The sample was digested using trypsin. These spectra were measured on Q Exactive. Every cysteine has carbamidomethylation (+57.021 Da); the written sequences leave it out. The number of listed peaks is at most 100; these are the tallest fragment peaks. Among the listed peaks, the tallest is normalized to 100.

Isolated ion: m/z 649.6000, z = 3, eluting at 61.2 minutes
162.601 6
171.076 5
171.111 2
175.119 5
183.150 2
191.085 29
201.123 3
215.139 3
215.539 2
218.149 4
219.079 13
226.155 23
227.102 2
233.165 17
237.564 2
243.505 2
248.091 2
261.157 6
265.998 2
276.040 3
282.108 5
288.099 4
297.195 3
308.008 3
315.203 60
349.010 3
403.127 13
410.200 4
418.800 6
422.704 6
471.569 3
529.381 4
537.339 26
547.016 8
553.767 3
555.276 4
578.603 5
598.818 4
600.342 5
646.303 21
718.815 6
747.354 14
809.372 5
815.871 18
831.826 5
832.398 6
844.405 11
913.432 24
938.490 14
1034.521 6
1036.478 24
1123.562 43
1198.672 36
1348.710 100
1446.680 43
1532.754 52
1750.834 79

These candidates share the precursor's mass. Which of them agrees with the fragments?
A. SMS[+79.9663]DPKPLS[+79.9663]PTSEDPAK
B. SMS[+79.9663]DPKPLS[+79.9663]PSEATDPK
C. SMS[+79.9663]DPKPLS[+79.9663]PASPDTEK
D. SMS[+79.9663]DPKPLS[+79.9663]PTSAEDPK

The answer is SMS[+79.9663]DPKPLS[+79.9663]PTSEDPAK, option A.

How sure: confident
Annotation:
218.149 → y2
315.203 → y3
646.303 → y6
747.354 → y7
844.405 → y8
422.704 → y8(2+)
1446.680 → y13
219.079 → b2
201.123 → y2-NH3
913.432 → y9-H3PO4
1123.562 → y11-H3PO4
1348.710 → y13-H3PO4
815.871 → y15-H3PO4(2+)
288.099 → b3-H3PO4
403.127 → b4-H3PO4
191.085 → a2
226.155 → internal-PK